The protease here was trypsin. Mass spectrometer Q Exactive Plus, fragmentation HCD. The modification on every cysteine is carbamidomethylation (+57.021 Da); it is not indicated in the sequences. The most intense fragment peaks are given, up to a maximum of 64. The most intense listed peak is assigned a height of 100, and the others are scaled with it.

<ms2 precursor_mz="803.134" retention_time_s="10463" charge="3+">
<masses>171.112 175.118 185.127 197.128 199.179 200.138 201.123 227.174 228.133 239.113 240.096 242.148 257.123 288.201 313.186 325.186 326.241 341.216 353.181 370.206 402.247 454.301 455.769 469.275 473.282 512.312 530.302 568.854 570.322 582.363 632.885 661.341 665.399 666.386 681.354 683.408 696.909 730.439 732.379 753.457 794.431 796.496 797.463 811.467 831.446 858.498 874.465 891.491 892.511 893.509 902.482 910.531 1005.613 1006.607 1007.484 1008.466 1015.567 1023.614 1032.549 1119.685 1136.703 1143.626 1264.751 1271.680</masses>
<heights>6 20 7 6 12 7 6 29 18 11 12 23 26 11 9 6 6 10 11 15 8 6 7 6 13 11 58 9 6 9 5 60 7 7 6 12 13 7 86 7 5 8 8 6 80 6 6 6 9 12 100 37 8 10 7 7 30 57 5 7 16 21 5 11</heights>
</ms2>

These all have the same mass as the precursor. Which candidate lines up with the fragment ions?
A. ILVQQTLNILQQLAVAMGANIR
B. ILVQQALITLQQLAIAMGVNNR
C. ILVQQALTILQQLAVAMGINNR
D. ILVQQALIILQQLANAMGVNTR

ILVQQTLNILQQLAVAMGANIR, option A. b and y ions with a match: 22 for A, 6 for B, 6 for C and 5 for D.

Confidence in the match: very high
Assignments:
  175.118 y1
  288.201 y2
  402.247 y3
  473.282 y4
  530.302 y5
  661.341 y6
  732.379 y7
  831.446 y8
  902.482 y9
  1015.567 y10
  1143.626 y11
  1271.680 y12
  227.174 b2
  326.241 b3
  454.301 b4
  582.363 b5
  683.408 b6
  796.496 b7
  910.531 b8
  1023.614 b9
  1136.703 b10
  1264.751 b11
  665.399 b6-H2O
  666.386 b6-NH3
  892.511 b8-H2O
  893.509 b8-NH3
  1005.613 b9-H2O
  199.179 a2
  797.463 precursor-NH3³⁺
  171.112 internal AV
  185.127 internal LA
  200.138 internal VQ-CO
  228.133 internal VQ
  242.148 internal LQ
  257.123 internal QQ
  313.186 internal QLA
  341.216 internal LVQ
  370.206 internal LQQ
  469.275 internal LVQQ